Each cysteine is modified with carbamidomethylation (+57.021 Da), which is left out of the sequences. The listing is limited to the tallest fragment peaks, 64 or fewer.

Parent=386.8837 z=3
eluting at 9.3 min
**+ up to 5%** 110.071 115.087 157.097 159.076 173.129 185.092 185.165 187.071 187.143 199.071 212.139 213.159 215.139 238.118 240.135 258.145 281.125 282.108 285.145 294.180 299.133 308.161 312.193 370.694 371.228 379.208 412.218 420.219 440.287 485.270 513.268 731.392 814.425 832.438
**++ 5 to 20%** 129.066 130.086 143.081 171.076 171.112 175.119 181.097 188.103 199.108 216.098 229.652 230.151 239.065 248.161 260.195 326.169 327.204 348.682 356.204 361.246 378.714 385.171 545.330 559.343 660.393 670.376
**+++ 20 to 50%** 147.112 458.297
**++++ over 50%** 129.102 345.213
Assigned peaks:
- 129.102: y1-H2O+
- 458.297: y4+
- 147.112: y1+
- 130.086: y1-NH3+
- 230.151: b2+
- 229.652: y4++
- 260.195: y2+
- 545.330: y5+
- 385.171: internal-PTGE
- 327.204: b3+
- 361.246: y3+
- 440.287: y4-H2O+
- 312.193: internal-PTL
- 731.392: y7+
- 485.270: b5+
- 294.180: internal-PTL-H2O
- 832.438: y8+
- 212.139: b2-H2O+
- 814.425: y8-H2O+
Ranked matches:
#1 TKPTGESPTLK [0.99]
PTMs: none; Elemental formula: C50H87N13O18; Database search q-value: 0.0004; Order not fixed by the main ion series: T1-K2

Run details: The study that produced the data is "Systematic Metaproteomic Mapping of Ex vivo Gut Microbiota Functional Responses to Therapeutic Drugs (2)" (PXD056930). Recorded for this sample: organism: human gut metagenome; material: feces (ex vivo cultured gut microbiota). Proteolytic enzyme: trypsin. Instrument = Orbitrap Exploris 480; fragmentation = HCD.